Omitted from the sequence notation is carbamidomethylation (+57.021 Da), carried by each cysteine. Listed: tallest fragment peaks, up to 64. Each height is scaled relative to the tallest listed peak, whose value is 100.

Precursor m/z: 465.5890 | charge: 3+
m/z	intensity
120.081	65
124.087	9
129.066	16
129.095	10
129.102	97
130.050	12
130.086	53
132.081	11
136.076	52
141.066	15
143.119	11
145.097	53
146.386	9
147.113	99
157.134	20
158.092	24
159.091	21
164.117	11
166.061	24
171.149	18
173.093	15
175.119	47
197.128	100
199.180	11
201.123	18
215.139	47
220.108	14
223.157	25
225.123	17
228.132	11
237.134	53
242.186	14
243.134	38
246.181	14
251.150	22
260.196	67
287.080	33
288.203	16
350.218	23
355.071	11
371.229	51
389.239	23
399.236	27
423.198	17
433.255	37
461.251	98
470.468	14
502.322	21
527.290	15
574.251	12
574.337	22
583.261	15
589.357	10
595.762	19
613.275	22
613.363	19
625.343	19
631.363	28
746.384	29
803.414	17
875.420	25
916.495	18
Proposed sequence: ELVHLGDELELK, probability 0.99
PTMs: none
Molecular formula: C62H103N15O21
Calculated monoisotopic mass: 1393.7453 Da
Error: -0.1 ppm
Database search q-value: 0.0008
Precursor neutral mass: 1393.745 Da
Explained peaks: [(147.113, "y1"), (260.196, "y2"), (389.239, "y3"), (502.322, "y4"), (631.363, "y5"), (746.384, "y6"), (803.414, "y7"), (916.495, "y8"), (527.290, "y9(2+)"), (243.134, "b2"), (129.102, "y1-H2O"), (130.086, "y1-NH3"), (242.186, "y2-H2O"), (371.229, "y3-H2O"), (613.363, "y5-H2O"), (225.123, "b2-H2O"), (461.251, "b4-H2O"), (574.337, "b5-H2O"), (875.420, "b8-H2O"), (215.139, "a2"), (350.218, "int. LVH"), (423.198, "int. HLGD")]

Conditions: Protease: trypsin. Instrument = Q Exactive; fragmentation = HCD.